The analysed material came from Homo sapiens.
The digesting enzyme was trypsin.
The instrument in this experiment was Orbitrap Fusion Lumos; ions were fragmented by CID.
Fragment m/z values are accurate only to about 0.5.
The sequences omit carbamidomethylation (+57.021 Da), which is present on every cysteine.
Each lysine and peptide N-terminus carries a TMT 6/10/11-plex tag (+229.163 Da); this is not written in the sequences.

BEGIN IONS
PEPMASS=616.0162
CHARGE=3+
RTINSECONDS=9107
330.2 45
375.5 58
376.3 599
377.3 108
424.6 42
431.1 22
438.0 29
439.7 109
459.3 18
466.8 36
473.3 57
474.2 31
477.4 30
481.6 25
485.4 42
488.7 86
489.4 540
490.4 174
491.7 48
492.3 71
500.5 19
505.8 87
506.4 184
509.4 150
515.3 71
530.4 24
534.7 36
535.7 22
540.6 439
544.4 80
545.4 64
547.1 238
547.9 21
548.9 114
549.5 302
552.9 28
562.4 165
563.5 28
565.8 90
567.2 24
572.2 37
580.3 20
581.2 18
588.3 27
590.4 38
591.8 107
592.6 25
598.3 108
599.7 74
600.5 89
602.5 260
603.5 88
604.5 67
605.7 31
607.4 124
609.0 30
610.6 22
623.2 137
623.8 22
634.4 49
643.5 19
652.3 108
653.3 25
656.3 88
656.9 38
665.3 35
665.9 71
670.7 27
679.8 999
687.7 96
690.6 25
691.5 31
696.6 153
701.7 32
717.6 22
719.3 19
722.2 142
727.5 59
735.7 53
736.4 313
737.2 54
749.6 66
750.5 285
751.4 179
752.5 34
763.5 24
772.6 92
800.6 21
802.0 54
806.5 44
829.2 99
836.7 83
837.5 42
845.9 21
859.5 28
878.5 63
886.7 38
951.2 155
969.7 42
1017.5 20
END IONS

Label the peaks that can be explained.
y(1) +K = 376.3; y(2) +I = 489.4; y(3) +L = 602.5; y(4) +F = 749.6; y(5) +S = 836.7; y(7)(2+) +PY = 548.9; b(2) +YH = 530.4; b(4) +GY = 750.5; b(6)(2+) +PY = 505.8; b(8)(2+) +SF = 623.2; b(9)(2+) +L = 679.8; y(1)+i = 377.3; y(2)+i = 490.4; y(3)+i = 603.5; b(4)+i = 751.4; y(5)+i = 837.5

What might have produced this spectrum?
YHGYPYSFLIK - firm

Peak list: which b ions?
b2, b4, b6, b8 and b9.

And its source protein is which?
Isoform 2 of Dolichyl-diphosphooligosaccharide--protein glycosyltransferase subunit TUSC3 (TUSC3, Q13454-2), residues 337 to 347.

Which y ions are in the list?
y1, y2, y3, y4, y5 and y7.